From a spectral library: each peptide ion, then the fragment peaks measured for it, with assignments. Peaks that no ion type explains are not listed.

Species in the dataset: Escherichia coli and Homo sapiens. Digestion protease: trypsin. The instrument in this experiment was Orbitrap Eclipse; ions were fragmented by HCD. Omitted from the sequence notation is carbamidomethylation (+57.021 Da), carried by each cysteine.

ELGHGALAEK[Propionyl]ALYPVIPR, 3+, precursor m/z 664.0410
• Peak: 136.076, Intensity: 240 immonium Y
• Peak: 175.119, Intensity: 103 y1
• Peak: 255.145, Intensity: 70 y2-NH3
• Peak: 272.172, Intensity: 121 y2
• Peak: 291.192, Intensity: 224 y5 2+
• Peak: 314.172, Intensity: 79 internal LAE
• Peak: 385.256, Intensity: 75 y3
• Peak: 484.325, Intensity: 70 y4
• Peak: 522.780, Intensity: 67 b10-H2O 2+
• Peak: 531.786, Intensity: 209 b10 2+
• Peak: 565.273, Intensity: 66 b6
• Peak: 567.302, Intensity: 149 b11 2+
• Peak: 581.378, Intensity: 999 y5
• Peak: 678.358, Intensity: 87 b7
• Peak: 744.441, Intensity: 502 y6
• Peak: 749.394, Intensity: 112 b8
• Peak: 857.524, Intensity: 278 y7
• Peak: 878.440, Intensity: 125 b9
• Peak: 928.561, Intensity: 187 y8
• Peak: 1133.595, Intensity: 233 b11
• Peak: 1246.678, Intensity: 103 b12
Estimated confidence: fairly high